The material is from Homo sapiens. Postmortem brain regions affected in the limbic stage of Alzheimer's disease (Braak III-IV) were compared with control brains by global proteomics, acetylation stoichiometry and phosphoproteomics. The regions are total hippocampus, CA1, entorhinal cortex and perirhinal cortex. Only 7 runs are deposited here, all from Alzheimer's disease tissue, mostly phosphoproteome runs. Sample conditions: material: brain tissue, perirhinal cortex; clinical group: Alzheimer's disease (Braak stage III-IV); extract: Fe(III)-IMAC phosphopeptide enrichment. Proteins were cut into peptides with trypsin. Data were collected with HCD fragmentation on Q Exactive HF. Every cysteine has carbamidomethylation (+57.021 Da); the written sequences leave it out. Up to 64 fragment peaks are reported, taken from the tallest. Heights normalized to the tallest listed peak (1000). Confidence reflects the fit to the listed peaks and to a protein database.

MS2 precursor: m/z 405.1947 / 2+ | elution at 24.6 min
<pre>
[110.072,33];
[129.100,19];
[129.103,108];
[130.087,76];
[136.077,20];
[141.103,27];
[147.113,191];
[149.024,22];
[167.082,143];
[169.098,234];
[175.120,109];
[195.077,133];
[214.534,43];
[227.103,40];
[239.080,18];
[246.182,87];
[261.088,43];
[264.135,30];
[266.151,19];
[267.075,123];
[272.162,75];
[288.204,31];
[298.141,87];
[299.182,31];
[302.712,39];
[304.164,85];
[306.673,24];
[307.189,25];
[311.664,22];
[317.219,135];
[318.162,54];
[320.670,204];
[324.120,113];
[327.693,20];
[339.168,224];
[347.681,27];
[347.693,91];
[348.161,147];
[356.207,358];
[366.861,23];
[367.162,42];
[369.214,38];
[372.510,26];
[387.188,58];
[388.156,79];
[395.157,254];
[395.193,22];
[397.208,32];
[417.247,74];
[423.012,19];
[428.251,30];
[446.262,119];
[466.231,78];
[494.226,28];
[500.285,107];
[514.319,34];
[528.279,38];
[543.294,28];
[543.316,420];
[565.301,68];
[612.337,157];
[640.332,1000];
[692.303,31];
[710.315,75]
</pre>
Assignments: 543.32 = y(5), 356.21 = precursor-H3PO4++, 169.10 = b(2)-H3PO4, 147.11 = y(1), 612.34 = y(6)-H3PO4, 317.22 = y(3), 267.08 = b(2), 446.26 = y(4), 129.10 = y(1)-H2O, 298.14 = int(PEA), 246.18 = y(2), 466.23 = b(5)-H3PO4, 130.09 = y(1)-NH3, 710.32 = y(6), 272.16 = y(5)++, 565.30 = b(6)-H3PO4, 397.21 = int(PEAV), 692.30 = y(6)-H2O, 428.25 = y(4)-H2O, 306.67 = y(6)-H3PO4++, 395.19 = b(4)-H3PO4, 266.15 = b(3)-H3PO4, 239.08 = a(2)
Best hit: VS[Phospho]PEAVK - 99%
Mods: phosphorylation on S2 | Molecular formula: C32H57N8O14P | Theoretical neutral mass: 808.3732 Da | Explained intensity: 41% | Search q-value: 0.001 | From protein: Protein phosphatase 1A (PPM1A, P35813) | Location: 297-303 | Protein's organism: Homo sapiens | Observed mass: 808.375 Da | Residues the ladder does not order: none